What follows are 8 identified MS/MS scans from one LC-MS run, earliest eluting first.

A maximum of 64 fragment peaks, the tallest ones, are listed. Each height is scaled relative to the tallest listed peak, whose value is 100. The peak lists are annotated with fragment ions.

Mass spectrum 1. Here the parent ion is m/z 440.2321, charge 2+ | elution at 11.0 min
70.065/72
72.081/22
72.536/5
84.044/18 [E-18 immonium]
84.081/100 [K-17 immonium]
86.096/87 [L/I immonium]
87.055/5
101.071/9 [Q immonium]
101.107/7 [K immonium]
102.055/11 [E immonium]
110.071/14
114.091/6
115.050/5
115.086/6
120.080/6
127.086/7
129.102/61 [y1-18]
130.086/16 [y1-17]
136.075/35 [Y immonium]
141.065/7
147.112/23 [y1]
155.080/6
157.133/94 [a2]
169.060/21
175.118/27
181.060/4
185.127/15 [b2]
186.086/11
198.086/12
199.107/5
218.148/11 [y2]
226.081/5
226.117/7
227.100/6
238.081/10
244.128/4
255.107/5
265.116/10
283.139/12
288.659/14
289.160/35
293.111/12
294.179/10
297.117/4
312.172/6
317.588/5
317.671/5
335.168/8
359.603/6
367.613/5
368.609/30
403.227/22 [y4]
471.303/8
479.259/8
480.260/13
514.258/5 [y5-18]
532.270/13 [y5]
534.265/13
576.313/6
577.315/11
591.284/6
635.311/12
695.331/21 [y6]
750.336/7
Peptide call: AIYEGQAK - 99%
Formula: C39H62N10O13; Monoisotopic mass: 878.4498 Da; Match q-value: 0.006; Order not fixed by the main ion series: A1-I2, G5-Q6

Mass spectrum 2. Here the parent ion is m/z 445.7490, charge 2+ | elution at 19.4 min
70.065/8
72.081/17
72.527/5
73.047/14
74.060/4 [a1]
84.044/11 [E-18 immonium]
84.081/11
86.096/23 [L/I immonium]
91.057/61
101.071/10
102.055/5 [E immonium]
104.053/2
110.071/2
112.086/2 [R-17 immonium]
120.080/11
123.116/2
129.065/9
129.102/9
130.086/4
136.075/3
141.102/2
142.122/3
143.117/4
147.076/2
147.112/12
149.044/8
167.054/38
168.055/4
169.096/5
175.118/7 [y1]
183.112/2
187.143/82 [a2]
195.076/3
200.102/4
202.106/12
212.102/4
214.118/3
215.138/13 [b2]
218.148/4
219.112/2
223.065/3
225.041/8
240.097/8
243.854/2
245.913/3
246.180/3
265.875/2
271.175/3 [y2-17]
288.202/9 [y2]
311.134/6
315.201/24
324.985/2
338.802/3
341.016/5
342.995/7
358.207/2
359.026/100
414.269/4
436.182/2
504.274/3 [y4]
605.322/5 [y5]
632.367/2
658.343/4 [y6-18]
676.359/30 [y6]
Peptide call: TIATSEIR - 99%
Formula: C37H67N11O14; Monoisotopic mass: 889.4869 Da; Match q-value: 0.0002; Order not fixed by the main ion series: T1-I2, S5-E6

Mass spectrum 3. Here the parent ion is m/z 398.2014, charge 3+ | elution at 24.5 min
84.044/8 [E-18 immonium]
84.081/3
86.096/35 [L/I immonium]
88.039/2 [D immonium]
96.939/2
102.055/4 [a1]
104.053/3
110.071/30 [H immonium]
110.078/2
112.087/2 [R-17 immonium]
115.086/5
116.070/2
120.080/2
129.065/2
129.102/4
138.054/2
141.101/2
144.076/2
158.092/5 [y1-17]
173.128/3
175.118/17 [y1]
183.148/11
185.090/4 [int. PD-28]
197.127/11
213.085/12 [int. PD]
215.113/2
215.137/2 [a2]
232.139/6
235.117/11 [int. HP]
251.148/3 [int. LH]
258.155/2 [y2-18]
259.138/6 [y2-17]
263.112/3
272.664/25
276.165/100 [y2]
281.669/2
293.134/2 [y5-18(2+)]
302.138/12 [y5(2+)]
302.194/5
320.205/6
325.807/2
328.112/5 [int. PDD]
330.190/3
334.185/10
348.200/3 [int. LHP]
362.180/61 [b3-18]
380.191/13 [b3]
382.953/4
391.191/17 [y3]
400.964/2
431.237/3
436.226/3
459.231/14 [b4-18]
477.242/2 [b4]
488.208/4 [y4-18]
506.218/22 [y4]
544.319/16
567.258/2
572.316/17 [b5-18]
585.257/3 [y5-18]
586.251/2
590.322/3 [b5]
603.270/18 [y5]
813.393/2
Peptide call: ELHPLPDDTR - 99%
Formula: C51H81N15O18; Monoisotopic mass: 1191.5884 Da; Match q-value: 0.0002; Order not fixed by the main ion series: E1-H3

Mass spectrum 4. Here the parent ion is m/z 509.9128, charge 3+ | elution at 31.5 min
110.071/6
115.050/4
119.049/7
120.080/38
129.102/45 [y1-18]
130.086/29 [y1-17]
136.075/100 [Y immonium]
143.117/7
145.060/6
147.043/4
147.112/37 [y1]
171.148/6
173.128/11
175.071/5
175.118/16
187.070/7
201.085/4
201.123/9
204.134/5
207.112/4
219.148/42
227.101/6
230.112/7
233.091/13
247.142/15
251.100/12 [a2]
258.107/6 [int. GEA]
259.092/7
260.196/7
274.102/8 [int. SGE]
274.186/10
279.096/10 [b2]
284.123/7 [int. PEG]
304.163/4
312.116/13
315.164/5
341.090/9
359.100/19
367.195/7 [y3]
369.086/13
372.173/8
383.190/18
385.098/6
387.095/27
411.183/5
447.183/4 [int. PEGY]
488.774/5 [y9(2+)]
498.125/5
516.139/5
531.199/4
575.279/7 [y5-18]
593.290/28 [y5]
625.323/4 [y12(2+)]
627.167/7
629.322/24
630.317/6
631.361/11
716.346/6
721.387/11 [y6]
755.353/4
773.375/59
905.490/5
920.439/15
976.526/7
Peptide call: YDSGEAAIKPEGYK - 90%
Formula: C68H102N16O24; Monoisotopic mass: 1526.7253 Da; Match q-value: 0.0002; Order not fixed by the main ion series: Y1-D2, S3-E5, A6-I8, P10-E11, G12-Y13
Likely interfering peptide: VFGSPEEVR, 2+, precursor 510.26. Ions: y1 175.118, b2 247.142, y2 274.186, b3 304.163, y5 629.322, y7 773.375, y8 920.439

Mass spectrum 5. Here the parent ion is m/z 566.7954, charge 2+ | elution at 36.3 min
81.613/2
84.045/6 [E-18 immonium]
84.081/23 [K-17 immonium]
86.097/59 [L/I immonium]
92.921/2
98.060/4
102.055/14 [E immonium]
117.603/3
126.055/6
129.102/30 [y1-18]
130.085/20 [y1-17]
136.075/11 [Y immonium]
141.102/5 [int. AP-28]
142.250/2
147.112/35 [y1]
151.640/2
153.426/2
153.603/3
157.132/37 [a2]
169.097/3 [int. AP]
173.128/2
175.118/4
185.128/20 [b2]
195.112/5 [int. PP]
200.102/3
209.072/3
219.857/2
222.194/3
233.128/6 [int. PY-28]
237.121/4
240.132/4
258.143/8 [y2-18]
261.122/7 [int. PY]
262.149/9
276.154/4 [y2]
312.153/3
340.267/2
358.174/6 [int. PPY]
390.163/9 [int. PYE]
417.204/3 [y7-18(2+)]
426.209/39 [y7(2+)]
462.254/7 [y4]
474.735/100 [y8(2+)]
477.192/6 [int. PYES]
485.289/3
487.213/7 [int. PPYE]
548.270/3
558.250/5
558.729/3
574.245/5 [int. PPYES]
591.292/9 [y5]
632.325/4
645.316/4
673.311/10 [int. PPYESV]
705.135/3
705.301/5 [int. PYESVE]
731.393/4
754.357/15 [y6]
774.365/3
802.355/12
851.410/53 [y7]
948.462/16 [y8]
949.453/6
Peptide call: LAPPYESVEK - 99%
Formula: C52H81N11O17; Monoisotopic mass: 1131.5812 Da; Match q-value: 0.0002; Order not fixed by the main ion series: L1-A2, S7-V8

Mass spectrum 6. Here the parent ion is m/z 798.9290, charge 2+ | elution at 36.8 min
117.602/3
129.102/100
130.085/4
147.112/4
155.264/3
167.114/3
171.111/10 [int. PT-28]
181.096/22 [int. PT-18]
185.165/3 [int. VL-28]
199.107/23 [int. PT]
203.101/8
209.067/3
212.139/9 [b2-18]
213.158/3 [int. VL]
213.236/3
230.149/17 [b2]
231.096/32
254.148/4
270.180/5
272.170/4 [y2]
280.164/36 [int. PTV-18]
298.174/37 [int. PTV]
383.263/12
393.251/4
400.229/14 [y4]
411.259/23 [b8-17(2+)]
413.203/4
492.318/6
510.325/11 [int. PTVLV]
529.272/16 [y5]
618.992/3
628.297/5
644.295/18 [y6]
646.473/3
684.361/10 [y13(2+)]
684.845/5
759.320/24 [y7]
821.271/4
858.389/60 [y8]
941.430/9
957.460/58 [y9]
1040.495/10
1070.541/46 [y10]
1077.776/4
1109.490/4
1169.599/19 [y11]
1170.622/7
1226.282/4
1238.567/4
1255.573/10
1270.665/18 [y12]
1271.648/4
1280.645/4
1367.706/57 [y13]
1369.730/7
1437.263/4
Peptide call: TKPTVLVVDDEAGPR - 99%
Formula: C69H117N19O24; Monoisotopic mass: 1595.8519 Da; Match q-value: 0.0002; Order not fixed by the main ion series: T1-K2, A12-G13, P14-R15

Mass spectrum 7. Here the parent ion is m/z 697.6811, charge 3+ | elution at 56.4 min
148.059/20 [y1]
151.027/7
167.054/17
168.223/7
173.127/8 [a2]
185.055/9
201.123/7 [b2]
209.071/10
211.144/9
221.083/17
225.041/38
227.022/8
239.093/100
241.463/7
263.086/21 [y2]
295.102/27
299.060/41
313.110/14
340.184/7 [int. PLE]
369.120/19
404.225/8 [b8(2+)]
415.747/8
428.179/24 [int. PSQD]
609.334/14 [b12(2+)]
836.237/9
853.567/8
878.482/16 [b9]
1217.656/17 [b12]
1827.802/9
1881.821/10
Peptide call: LSARPPGQAPLEPSQDLADE - 90%
Formula: C89H143N25O33; Monoisotopic mass: 2090.0280 Da; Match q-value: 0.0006; Order not fixed by the main ion series: L1-S2, A3-Q8, P10-E12, P13-A18

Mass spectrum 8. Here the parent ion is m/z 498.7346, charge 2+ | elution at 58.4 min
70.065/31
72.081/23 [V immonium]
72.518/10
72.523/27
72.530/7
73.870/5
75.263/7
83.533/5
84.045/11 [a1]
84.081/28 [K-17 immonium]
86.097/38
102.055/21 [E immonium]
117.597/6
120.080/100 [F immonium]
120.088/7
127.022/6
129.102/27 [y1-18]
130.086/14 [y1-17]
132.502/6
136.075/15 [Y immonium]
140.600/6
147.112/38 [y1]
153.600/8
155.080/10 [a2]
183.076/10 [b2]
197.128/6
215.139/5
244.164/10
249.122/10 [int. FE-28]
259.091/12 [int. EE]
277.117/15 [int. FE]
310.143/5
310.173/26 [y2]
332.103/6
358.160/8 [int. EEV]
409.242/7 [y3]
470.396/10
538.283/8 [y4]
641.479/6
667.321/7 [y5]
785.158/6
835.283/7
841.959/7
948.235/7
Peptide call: [Gln->pyro-Glu]-QAFEEVYK - 99%
Formula: C47H65N9O15; Monoisotopic mass: 995.4600 Da; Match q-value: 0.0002; Order not fixed by the main ion series: Q1-A2

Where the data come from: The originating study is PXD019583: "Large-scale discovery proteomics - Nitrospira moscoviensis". Sampled organism(s): Nitrospira moscoviensis. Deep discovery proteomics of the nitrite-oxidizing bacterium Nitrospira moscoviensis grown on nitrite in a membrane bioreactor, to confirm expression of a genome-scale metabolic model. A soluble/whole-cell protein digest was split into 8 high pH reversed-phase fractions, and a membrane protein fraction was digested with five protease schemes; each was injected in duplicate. The sample: run type: fraction series; strain: M-1; genome: NZ_CP011801.1; material: cells; medium: NOB mineral salts medium with nitrite; setting: membrane bioreactor, steady state; extract: soluble protein fraction, high pH reversed-phase fractionated; fraction: high pH fraction 2. Peptides were generated by digestion with trypsin. Data acquired on Q Exactive.